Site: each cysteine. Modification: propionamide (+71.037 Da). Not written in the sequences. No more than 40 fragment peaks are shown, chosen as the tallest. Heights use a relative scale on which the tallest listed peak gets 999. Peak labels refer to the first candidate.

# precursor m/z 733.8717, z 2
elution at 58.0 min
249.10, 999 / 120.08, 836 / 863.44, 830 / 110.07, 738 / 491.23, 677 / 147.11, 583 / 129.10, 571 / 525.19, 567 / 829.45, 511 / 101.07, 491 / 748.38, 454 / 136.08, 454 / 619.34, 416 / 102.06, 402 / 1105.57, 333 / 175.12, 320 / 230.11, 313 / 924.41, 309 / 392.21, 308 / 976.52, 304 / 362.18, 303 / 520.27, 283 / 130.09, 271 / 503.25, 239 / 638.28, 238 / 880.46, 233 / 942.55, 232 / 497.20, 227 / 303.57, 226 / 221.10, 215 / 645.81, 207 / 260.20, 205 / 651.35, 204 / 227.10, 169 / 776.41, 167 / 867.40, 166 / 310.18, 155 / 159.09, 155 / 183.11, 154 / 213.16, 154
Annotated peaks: {"249.10": "b2", "863.44": "y8", "110.07": "imm(H)", "491.23": "b4", "101.07": "imm(Q)", "102.06": "imm(E)", "1105.57": "y10", "175.12": "y1", "976.52": "y9", "362.18": "b3", "221.10": "a2", "776.41": "y7", "159.09": "imm(W)"}
Proposed peptides:
- (pyro)-QHIEISTTGWVGR	0.99
Monoisotopic mass: 1465.7314 Da; Precursor mass error: -1.7 ppm; Bond coverage: 6 of 12; Precursor neutral mass: 1465.729 Da

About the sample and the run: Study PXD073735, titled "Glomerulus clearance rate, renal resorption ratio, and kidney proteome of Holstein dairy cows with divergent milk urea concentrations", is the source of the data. The sample analysed here came from Bos taurus. Conditions of this sample: strain: German Holstein; material: kidney cortex and medulla; medium: total mixed ration, 15% crude protein. The protease used was trypsin. Measured on Q Exactive HF.